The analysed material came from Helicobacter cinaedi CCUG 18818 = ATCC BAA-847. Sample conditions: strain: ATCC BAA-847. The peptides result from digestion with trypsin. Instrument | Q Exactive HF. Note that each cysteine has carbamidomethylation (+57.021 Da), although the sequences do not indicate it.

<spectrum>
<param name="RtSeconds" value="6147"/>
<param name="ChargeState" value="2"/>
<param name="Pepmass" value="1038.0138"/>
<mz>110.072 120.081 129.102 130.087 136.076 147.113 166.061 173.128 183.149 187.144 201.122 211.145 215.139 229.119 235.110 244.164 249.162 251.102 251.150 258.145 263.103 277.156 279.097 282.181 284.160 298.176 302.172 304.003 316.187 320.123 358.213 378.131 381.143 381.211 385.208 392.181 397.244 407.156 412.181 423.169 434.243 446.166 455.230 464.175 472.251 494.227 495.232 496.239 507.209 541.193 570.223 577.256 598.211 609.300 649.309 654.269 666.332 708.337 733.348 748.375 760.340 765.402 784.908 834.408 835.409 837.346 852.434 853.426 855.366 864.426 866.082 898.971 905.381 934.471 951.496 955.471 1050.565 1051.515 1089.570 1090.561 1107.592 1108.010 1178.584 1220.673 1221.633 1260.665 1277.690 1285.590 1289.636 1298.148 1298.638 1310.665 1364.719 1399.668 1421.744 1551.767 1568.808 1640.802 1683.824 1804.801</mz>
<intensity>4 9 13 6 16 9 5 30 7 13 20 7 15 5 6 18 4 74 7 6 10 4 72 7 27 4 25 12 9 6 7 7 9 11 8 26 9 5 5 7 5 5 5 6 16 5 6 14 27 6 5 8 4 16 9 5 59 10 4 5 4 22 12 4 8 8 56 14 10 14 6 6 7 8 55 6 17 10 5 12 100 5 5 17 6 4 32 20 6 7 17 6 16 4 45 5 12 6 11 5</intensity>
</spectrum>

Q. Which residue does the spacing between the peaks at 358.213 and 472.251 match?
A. Taking the difference yields 114.038, in agreement with asparagine (N), residue mass 114.043.

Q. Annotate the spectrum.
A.
- imm. H, 110.072
- imm. F, 120.081
- y1-18, 129.102
- y1-17, 130.087
- imm. Y, 136.076
- y1, 147.113
- int. ID-28, 201.122
- int. ID, 229.119
- y2, 244.164
- a2, 251.102
- int. SGI, 258.145
- int. DF, 263.103
- int. YI, 277.156
- b2, 279.097
- int. DFG, 320.123
- y3, 358.213
- b3, 392.181
- int. DFGS, 407.156
- int. GHNN, 423.169
- y4-17, 455.230
- y4, 472.251
- b4, 507.209
- y5, 609.300
- y6-17, 649.309
- b5, 654.269
- y6, 666.332
- y7-17, 748.375
- y7, 765.402
- y16(2+), 784.908
- y8-18, 834.408
- y8-17, 835.409
- b8-18, 837.346
- y8, 852.434
- b8, 855.366
- y18(2+), 898.971
- y9-17, 934.471
- y9, 951.496
- y10, 1050.565
- y11-18, 1089.570
- y11-17, 1090.561
- y11, 1107.592
- y12, 1220.673
- y13-17, 1260.665
- y13, 1277.690
- y14, 1364.719
- y15, 1421.744
- y16-17, 1551.767
- y16, 1568.808
- y17, 1683.824

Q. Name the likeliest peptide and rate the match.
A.
- DYIDFGSGIGVVSVGHNNPK: confident, 99%

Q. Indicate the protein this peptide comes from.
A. Acetylornithine aminotransferase (argD, A0AAI8MPN4), residues 40 to 59.

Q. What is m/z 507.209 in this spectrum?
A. The peak at m/z 507.209 is the ion b4, which here means the first 4 residues (DYID), charge 1+.

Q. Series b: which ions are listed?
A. b2, b3, b4, b5 and b8.